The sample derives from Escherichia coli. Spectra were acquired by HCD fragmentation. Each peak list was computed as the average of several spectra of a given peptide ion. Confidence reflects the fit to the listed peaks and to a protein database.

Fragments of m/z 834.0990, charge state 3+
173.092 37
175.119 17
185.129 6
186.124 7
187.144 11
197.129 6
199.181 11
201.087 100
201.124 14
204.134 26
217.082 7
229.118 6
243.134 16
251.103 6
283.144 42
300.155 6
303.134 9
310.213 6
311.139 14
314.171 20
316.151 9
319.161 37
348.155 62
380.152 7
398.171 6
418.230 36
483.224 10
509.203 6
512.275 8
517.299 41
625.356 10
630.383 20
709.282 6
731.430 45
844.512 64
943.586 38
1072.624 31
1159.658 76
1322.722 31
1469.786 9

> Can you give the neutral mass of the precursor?
2499.275 Da, calculated as (m/z − 1.00728) × 3.

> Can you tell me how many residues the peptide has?
The peptide is 22 residues long.

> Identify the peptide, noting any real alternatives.
VMNMQVKAEFYSEVLTIVVDGK 0.99

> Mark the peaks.
201.087 AE internal, 1159.658 y11, 844.512 y8, 348.155 AEF internal, 731.430 y7, 283.144 FY-CO internal, 517.299 y5, 943.586 y9, 319.161 y3, 173.092 AE-CO internal, 418.230 y4, 1322.722 y12, 1072.624 y10, 204.134 y2, 630.383 y6, 314.171 VVD internal, 311.139 FY internal, 201.124 EV-CO internal, 316.151 SEV internal, 1469.786 y13, 217.082 SE internal, 186.124 y2-H2O, 398.171 FYS internal, 251.103 YS internal, 229.118 EV internal

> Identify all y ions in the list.
y2, y3, y4, y5, y6, y7, y8, y9, y10, y11, y12 and y13.

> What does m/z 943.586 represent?
The ion at m/z 943.586 is y9, corresponding to the last 9 residues (VLTIVVDGK), charge 1+.